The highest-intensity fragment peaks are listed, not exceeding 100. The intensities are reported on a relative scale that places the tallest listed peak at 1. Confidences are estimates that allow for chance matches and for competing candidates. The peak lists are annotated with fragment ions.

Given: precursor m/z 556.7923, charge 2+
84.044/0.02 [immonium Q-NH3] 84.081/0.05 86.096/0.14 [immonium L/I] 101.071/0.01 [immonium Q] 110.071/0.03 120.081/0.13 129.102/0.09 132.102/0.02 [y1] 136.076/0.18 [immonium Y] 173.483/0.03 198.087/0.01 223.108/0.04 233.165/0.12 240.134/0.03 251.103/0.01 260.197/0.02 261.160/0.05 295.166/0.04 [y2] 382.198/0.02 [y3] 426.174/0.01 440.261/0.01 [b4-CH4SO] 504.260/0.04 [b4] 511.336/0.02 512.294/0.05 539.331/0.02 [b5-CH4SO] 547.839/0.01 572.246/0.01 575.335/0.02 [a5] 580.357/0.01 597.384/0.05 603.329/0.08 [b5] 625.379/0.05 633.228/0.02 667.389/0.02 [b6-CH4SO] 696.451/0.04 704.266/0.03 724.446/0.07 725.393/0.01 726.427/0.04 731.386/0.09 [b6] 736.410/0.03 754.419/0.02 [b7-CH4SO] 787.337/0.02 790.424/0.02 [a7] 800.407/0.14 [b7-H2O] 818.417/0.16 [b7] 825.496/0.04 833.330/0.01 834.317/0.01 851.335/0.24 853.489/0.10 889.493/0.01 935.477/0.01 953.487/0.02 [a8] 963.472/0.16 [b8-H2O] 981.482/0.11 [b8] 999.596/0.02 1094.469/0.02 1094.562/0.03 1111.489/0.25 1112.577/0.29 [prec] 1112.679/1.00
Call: RM(+15.99)TVVQSYL, confident
Monoisotopic mass: 1111.5696 Da
Error: +0.4 ppm
Cleavages seen: 5 of 8
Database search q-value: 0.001
Protein: Plasma membrane calcium-transporting ATPase 3 (ATP2B3, Q16720)
Location: 482-490
Taxon: Homo sapiens
Precursor neutral mass: 1111.570 Da
Probable second peptide in the scan: RLQNLVEKI, charge 2, m/z 556.84; its peaks: 260.197 y2, 512.294 b4, 625.379 b5, 724.446 b6, 853.489 b7

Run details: This sample is of Homo sapiens origin. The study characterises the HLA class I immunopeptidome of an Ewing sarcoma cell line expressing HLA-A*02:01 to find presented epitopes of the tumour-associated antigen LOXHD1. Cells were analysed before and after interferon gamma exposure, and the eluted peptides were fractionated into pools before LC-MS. Conditions of this sample: run type: fraction series; strain: SK-N-MC expressing HLA-A*02:01; material: cells; health: Ewing sarcoma; treatment: untreated; extract: HLA class I peptides (bb7.2 immunoprecipitation); fraction: 2. The samples were not digested with a protease. What were the spectra measured on? Orbitrap Fusion.